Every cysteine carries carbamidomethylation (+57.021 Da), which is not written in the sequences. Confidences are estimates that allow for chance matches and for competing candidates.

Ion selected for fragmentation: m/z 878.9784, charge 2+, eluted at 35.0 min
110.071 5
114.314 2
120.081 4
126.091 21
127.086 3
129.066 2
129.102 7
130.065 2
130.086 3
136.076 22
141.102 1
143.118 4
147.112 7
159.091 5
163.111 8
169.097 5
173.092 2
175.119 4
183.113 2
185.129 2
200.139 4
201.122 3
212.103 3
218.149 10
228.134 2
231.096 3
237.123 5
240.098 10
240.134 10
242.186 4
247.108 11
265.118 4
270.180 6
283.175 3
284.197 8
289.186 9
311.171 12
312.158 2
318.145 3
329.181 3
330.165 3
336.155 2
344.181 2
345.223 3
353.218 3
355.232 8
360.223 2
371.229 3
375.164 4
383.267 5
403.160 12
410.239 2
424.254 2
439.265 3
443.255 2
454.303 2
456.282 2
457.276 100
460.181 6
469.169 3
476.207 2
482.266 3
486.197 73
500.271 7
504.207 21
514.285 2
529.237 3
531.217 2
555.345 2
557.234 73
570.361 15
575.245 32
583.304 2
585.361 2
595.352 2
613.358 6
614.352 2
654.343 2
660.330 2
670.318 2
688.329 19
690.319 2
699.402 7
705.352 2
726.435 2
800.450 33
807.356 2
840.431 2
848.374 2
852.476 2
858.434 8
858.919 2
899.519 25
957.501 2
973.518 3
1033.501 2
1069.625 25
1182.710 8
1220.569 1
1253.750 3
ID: [Gln->pyro-Glu]-QQYTAIK[Acetyl]VTEIPAAAK 0.99
Modified residues: cyclisation to pyroglutamate on the N-terminus and acetylation on K7; Elemental formula: C80H129N19O25; Monoisotopic mass: 1755.9407 Da; Mass error: +0.9 ppm; Backbone bonds with an ion: 14 of 15; From protein: Large ribosomal subunit protein bL21 (rplU, Q9L1I0); Residues: 91-106; Organism: Streptomyces coelicolor; Neutral mass: 1755.942 Da; Order not shown by the fragments: Q1-Q2
Peak assignments: y1 at 147.112, y2 at 218.149, y3 at 289.186, y4 at 360.223, y5 at 457.276, y6 at 570.361, y7 at 699.402, y8 at 800.450, y9 at 899.519, y10 at 1069.625, y11 at 1182.710, y12 at 1253.750, b2 at 240.098, b3 at 403.160, b4 at 504.207, b5 at 575.245, b6 at 688.329, b7 at 858.434, b8 at 957.501, y1-18 at 129.102, y1-17 at 130.086, y2-18 at 200.139, y2-17 at 201.122, b4-18 at 486.197, b5-18 at 557.234, b6-18 at 670.318, b7-18 at 840.431, a2 at 212.103, a3 at 375.164, a6 at 660.330, internal-PA-28 at 141.102, internal-PA at 169.097, internal-TA at 173.092, internal-AI at 185.129, internal-TE at 231.096, internal-YT-28 at 237.123, internal-PAA at 240.134, internal-K[Acetyl]V-28 at 242.186, internal-YT-18 at 247.108, internal-YT at 265.118, internal-K[Acetyl]V at 270.180, internal-IK[Acetyl] at 284.197, internal-PAAA at 311.171, internal-YTA-18 at 318.145, internal-VTE at 330.165, internal-YTA at 336.155, internal-TEI at 344.181, internal-IPAA at 353.218, internal-AIK[Acetyl] at 355.232, internal-K[Acetyl]VT at 371.229, internal-IK[Acetyl]V at 383.267, internal-AIK[Acetyl]V at 454.303, internal-TAIK[Acetyl] at 456.282, internal-K[Acetyl]VTE at 500.271, imm K(ac)-17 at 126.091, imm Y at 136.076, imm K(ac) at 143.118

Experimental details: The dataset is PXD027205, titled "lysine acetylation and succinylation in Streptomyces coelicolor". The sample was sourced from Streptomyces coelicolor. The sample: strain: M145; material: mycelium cells; medium: TSB with 50 mM glucose; time: log phase, 2 days. The proteins were cleaved with trypsin. MS2 spectra: HCD, acquired on Q Exactive HF-X.